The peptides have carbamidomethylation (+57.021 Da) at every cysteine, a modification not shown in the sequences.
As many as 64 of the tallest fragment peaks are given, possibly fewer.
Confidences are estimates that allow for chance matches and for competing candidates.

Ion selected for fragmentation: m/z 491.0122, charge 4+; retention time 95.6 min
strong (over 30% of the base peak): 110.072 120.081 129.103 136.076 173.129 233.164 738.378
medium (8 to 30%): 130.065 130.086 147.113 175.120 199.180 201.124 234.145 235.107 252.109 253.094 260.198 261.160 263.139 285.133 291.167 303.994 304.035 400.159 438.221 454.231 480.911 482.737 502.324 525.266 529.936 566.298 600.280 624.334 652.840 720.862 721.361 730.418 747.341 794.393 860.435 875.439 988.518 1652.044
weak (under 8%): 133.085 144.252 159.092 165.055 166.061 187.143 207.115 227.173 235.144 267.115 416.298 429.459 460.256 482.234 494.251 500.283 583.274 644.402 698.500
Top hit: IFIFHDSIIHNVAYGSK (99%)
Modified residues: none
Precursor mass error: -0.5 ppm
Precursor neutral mass: 1960.020 Da
Order taken from the database: I1-F2, H5-S7
Annotation: 110.072 [immonium H]; 120.081 [immonium F]; 129.103 [y1-H2O]; 130.086 [y1-NH3]; 136.076 [immonium Y]; 147.113 [y1]; 173.129 [int(SI-CO)]; 201.124 [int(SI)]; 207.115 [int(AY-CO)]; 233.164 [a2]; 234.145 [y2]; 235.107 [int(AY)]; 252.109 [int(HN)]; 253.094 [int(HD)]; 261.160 [b2]; 263.139 [y5^2+]; 285.133 [int(FH)]; 291.167 [y3]; 400.159 [int(FHD)]; 438.221 [y8^2+]; 454.231 [y4]; 480.911 [y13^3+]; 525.266 [y5]; 529.936 [y14^3+]; 624.334 [y6]; 720.862 [y13^2+]; 721.361 [y7-NH3]; 738.378 [y7]; 794.393 [y14^2+]; 860.435 [b7]; 875.439 [y8]; 988.518 [y9]

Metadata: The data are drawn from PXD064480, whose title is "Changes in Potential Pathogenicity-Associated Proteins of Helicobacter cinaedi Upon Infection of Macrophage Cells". The sample under study is from Helicobacter cinaedi CCUG 18818 = ATCC BAA-847. Recorded for this sample: strain: ATCC BAA-847. Enzymatic digestion was performed using trypsin. Spectra from Q Exactive HF.